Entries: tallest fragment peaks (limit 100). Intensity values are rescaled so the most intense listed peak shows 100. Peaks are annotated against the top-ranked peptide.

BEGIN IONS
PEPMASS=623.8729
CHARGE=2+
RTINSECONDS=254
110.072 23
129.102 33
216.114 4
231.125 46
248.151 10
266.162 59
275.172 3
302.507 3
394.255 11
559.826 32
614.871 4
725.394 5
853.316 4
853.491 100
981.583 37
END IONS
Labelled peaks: y2 +QK (275.172); y7 (853.491); y8 +K (981.583); y9++ +H (559.826); b2 +KH (266.162); b3 +K (394.255); y1-H2O (129.102); b2-H2O (248.151); prec-H2O++ (614.871); immonium H (110.072)
Sequence: KHKPPRVEQK (confidence 90%)
PTMs: none | Calculated mass: 1245.7306 Da | Error: +0.5 ppm | Bonds covered: 4 of 9 | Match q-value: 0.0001 | Observed mass: 1245.731 Da | Residues whose order the peaks leave open: P4-E8, Q9-K10

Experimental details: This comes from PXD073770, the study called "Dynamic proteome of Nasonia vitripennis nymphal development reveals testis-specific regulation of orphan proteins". Sample: Nasonia vitripennis. Peptides were generated by digestion with trypsin. The data come from Q Exactive HF.